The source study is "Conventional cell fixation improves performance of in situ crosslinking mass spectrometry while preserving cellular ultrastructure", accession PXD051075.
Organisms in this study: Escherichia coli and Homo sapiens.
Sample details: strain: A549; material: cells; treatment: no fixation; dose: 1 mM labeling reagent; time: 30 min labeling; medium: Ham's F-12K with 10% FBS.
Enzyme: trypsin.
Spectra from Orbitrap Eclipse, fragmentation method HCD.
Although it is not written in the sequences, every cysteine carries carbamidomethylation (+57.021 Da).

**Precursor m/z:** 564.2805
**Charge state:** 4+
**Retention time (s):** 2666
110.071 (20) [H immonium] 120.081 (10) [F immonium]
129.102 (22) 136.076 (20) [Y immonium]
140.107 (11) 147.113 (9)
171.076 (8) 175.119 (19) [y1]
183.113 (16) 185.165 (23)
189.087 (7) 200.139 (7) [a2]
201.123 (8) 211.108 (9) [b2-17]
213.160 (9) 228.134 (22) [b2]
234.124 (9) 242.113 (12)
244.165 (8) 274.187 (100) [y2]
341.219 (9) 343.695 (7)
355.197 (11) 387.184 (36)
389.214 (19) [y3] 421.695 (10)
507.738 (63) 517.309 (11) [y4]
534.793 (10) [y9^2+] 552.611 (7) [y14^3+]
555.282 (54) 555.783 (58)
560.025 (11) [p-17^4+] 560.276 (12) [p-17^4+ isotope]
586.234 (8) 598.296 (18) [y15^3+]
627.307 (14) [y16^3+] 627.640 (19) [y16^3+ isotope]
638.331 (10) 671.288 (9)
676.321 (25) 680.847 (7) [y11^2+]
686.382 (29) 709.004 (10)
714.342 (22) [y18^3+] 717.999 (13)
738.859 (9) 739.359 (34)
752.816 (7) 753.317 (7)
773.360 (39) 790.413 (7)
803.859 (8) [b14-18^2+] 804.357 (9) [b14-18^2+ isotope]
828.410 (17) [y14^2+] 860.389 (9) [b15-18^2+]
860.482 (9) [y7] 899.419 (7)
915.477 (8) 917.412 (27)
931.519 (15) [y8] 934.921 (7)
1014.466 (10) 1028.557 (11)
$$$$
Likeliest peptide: LNFSHGTHEYHAETIKN[Deamidated]VR, 0.99
Mods: deamidation on N17; Chemical formula: C99H148N30O31; Calculated mass: 2253.0927 Da; Mass error: +0.1 ppm; Matched intensity: 39%; Bonds covered: 13 of 18; Protein match: Pyruvate kinase PKM (PKM, P14618); Measured neutral mass: 2253.093 Da